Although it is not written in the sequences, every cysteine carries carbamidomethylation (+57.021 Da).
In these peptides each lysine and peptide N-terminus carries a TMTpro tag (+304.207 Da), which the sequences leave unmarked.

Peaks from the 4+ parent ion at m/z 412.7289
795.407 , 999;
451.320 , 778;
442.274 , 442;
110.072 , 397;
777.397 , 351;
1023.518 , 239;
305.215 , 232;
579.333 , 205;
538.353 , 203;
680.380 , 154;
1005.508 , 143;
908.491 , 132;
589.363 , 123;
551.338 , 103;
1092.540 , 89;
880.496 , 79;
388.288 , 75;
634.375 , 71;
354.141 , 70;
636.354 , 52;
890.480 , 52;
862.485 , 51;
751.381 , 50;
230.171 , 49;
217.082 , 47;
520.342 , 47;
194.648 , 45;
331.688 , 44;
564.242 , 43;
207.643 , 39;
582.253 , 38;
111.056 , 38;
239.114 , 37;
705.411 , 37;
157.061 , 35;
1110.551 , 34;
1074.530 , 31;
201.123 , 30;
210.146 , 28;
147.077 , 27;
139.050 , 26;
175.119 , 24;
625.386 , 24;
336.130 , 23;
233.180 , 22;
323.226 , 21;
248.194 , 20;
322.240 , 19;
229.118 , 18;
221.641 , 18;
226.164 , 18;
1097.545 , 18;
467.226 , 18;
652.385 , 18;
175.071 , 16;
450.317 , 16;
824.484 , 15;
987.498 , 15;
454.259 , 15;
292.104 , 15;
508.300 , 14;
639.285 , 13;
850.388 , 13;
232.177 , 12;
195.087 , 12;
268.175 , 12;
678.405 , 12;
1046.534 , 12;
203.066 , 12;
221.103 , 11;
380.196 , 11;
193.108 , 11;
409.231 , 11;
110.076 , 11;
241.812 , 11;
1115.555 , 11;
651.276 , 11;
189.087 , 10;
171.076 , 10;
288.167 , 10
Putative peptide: HHTDLDSSK, 99%
PTMs: only the fixed ones
Formula: C58[13C]14H116N16[15N]4O23
Precursor mass error: -0.5 ppm
Cleavages seen: 8 of 8
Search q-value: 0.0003
Fragment assignments: 110.072 imm. H; 147.077 internal SS-CO; 157.061 internal SS-H2O; 175.071 internal SS; 189.087 internal TD-CO; 201.123 internal DL-CO; 203.066 internal DS; 217.082 internal TD; 221.103 internal HT-H2O; 221.641 b(1)++; 226.164 y(1)++; 229.118 internal DL; 239.114 internal HT; 305.215 cleaved tag; 331.688 b(3)-H2O++; 336.130 internal HTD-H2O; 354.141 internal HTD; 442.274 b(1); 451.320 y(1); 467.226 internal HTDL; 520.342 y(2)-H2O; 538.353 y(2); 551.338 a(2); 579.333 b(2); 625.386 y(3); 652.385 a(3); 680.380 b(3); 777.397 b(4)-H2O; 795.407 b(4); 880.496 a(5); 890.480 b(5)-H2O; 908.491 b(5); 1005.508 b(6)-H2O; 1023.518 b(6); 1092.540 b(7)-H2O; 1110.551 b(7)

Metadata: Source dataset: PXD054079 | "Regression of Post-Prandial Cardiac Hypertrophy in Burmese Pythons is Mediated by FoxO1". Sample species: Python bivittatus. Sample conditions: material: heart ventricle tissue; mixed: pooled feeding timepoints (TMT multiplex). Digest: trypsin. Recorded on Q Exactive HF-X. Fragments with a clear isotope pattern were recalculated as singly charged ions.